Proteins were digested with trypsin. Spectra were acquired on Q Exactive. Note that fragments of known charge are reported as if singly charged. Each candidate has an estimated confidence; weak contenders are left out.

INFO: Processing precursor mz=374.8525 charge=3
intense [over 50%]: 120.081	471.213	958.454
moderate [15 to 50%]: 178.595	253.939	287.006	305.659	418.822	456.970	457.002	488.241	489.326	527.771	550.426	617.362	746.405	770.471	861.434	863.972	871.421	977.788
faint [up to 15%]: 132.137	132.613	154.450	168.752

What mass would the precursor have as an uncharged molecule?
With 1.00728 as the proton mass, (m/z − 1.00728) × 3 = 1121.536 Da.

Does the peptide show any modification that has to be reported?
No reportable modification.

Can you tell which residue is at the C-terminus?
Lysine, written K.

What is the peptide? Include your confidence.
FNDEENKVK, probability 99%

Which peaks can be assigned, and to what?
120.081 [imm. F] | 958.454 [y8-NH3] | 488.241 [y8++] | 617.362 [y5] | 746.405 [y6] | 861.434 [y7]

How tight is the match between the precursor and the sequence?
m/z calculated: 374.8524. Resulting error: +0.3 ppm.

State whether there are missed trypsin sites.
After K7; 1 in total.